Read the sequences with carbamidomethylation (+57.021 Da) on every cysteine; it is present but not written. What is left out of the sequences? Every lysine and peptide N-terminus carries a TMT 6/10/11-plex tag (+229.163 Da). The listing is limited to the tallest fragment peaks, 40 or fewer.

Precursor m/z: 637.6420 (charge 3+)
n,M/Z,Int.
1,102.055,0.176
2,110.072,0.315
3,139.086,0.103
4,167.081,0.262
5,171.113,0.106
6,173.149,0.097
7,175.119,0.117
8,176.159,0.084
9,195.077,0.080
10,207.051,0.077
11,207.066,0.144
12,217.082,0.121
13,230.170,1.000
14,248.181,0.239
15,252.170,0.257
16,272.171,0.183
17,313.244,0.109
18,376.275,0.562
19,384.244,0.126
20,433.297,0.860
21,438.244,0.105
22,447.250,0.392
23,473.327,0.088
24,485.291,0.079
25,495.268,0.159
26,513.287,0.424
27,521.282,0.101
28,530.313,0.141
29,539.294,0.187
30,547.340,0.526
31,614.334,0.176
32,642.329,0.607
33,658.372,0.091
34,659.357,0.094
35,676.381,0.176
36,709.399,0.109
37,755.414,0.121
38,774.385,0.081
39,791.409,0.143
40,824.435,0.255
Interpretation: PGEELS[Phospho]PTDENGK (0.99)
Calculated mass: 1909.9076 Da | Precursor error: -1.8 ppm | From protein: Aldo-keto reductase family 1 member C3 (AKR1C3, P42330) | Precursor neutral mass: 1909.904 Da
Fragment assignments:
cleaved tag 230.170
y2 433.297
b4 642.329
y1 376.275
y3 547.340
b3 513.287
b6-H3PO4 824.435
immonium E 102.055
a4 614.334
y4 676.381
y5 791.409
y3-NH3 530.313
b2 384.244
b5 755.414
internal-TD 217.082
y4-NH3 659.357
y4-H2O 658.372
y5-NH3 774.385
a3 485.291

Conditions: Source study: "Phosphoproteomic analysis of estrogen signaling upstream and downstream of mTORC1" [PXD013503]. The sample was obtained from Homo sapiens. The sample: strain: MCF-7; material: cells; mixed conditions: estrogen; estrogen plus rapamycin. The spectra were recorded on Q Exactive.